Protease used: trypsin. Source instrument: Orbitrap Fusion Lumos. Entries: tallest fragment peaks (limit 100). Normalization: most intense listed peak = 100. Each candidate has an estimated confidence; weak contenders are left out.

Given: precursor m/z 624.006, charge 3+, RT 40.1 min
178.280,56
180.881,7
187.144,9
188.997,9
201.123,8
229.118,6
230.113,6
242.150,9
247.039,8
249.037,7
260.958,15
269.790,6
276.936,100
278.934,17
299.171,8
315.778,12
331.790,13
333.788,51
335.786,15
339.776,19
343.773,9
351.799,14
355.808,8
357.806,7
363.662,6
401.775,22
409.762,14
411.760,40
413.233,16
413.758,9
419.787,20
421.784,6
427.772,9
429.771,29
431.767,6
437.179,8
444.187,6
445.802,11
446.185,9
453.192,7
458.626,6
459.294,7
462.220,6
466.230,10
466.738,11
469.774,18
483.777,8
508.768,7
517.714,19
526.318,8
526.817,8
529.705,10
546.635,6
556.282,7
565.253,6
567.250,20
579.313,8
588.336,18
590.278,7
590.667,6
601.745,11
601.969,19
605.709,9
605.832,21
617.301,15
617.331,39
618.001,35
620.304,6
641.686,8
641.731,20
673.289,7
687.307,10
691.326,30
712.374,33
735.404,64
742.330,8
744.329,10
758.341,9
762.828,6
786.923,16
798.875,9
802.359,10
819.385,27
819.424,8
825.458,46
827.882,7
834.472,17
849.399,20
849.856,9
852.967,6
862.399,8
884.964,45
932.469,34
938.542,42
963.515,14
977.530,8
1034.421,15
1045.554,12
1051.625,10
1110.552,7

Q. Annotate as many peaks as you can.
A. y4 462.220, y5 +Q 590.278, y6 +T 691.326, y7 +Q 819.385, y8 +I 932.469, y8²⁺ 466.738, y9 +I 1045.554, b6 712.374, b7 +I 825.458, b7²⁺ 413.233, b8 +I 938.542, b8²⁺ 469.774, b9 +I 1051.625, b9²⁺ 526.318, y7-NH3 802.359, precursor-H2O³⁺ 618.001, b9²⁺ isotope 526.817

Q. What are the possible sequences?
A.
1) RNINVDIIIQTQAEDK - 0.99